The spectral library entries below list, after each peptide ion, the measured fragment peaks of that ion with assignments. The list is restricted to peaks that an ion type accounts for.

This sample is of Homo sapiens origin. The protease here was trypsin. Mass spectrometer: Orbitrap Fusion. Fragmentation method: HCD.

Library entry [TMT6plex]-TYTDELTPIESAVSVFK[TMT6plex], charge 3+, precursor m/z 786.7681
183.149,19.60% int(PI-28)
187.108,1.60% int(VS)
211.144,14.09% int(PI)
230.170,6.56% whole tag
270.108,1.74% int(ESA-18)
288.118,1.28% int(ESA)
312.191,2.94% int(LTP)
340.186,22.12% int(PIE)
376.275,19.48% y1
427.218,6.34% int(PIES)
441.234,1.76% int(ELTP)
494.281,1.29% b2
498.256,2.04% int(PIESA)
523.344,69.19% y2
595.329,2.02% b3
597.324,2.02% int(PIESAV)
622.413,19.81% y3
691.434,1.55% y4-18
709.445,52.20% y4
710.357,11.79% b4
808.514,30.18% y5
811.405,2.42% a5
839.399,25.78% b5
879.551,6.19% y6
924.488,2.71% y15-17^2
952.483,30.71% b6
966.582,8.86% y7
1025.536,4.94% a7
1035.521,24.94% b7-18
1053.530,100.00% b7
1095.626,8.01% y8
1263.667,6.68% b9
1305.757,4.99% y10
1392.708,4.45% b10
Conf.: secure, 99%

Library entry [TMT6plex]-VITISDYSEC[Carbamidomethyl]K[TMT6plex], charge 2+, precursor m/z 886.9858
136.076,31.99% imm Y
230.170,100.00% whole tag
301.243,25.20% a1
329.238,51.10% b1
376.275,33.01% y1
442.322,34.73% b2
525.360,7.96% b3-18
536.307,23.16% y2
543.371,31.97% b3
638.443,8.39% b4-18
656.454,16.37% b4
665.350,9.24% y3
752.380,14.36% y4
858.516,31.91% b6
877.973,20.78% precursor-18^2
915.446,39.52% y5
1021.573,9.56% b7
1030.470,10.30% y6
1108.609,8.58% b8
1117.500,43.53% y7
1230.592,17.56% y8
1237.655,9.28% b9
1331.635,39.48% y9
1444.720,33.64% y10
Conf.: probable, 90%

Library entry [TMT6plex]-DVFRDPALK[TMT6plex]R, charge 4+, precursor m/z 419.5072
112.087,4.55% imm R-17
120.081,15.19% imm F
158.092,2.63% y1-17
169.097,3.04% int(PA)
175.119,20.07% y1
230.170,20.35% whole tag
345.197,21.44% b1
358.752,3.64% y4^2
374.221,8.52% b4^2
398.766,2.89% y5-17^2
407.279,100.00% y5^2
416.271,4.67% a2
431.734,53.27% b5^2
444.266,20.15% b2
464.793,4.62% y6^2
480.261,4.09% b6^2
500.968,7.50% b9^3
515.350,5.95% y2-17
515.780,10.98% b7^2
518.272,9.07% int(VFRD)
534.330,4.08% y7-17^2
591.335,7.20% b3
607.865,3.47% y8-17^2
628.435,3.23% y3-17
845.435,4.49% b5-17
Conf.: secure, 99%

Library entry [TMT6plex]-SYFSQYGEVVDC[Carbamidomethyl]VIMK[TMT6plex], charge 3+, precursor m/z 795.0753
102.055,7.20% imm E
120.081,18.87% imm F
133.043,6.94% imm C(cam)
136.076,34.84% imm Y
187.071,9.95% int(GE)
221.092,6.08% int(YG)
230.170,23.37% whole tag
276.064,7.00% int(DC[Carbamidomethyl])
350.134,16.47% int(YGE)
375.133,12.13% int(VDC[Carbamidomethyl])
376.275,69.73% y1
480.264,5.94% b2
507.316,88.37% y2
620.401,100.00% y3
627.334,22.44% b3
696.358,6.97% b4-18
714.366,12.45% b4
719.470,25.17% y4
814.433,7.19% a5
824.414,7.02% b5-18
842.425,72.72% b5
879.502,29.49% y5
977.495,5.60% y6-17
994.526,45.22% y6
1005.487,36.92% b6
1062.507,19.48% b7
1093.592,19.71% y7
1163.555,10.29% a8
1191.552,100.00% b8
1290.621,32.51% b9
1389.687,6.31% b10
1504.712,8.63% b11
Conf.: secure, 99%

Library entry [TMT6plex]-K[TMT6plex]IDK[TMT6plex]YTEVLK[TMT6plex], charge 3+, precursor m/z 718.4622
230.170,88.63% whole tag
376.276,74.08% y1
408.273,27.10% b3^2
489.359,24.48% y2
586.904,16.88% b4^2
587.426,16.15% b1
588.429,21.89% y3
668.432,20.33% b5^2
669.924,100.00% y7^2
712.461,23.68% precursor-18^3
783.480,50.73% b7^2
815.541,82.78% b3
818.523,18.44% y5
833.015,35.13% b8^2
889.557,21.01% b9^2
Conf.: secure, 99%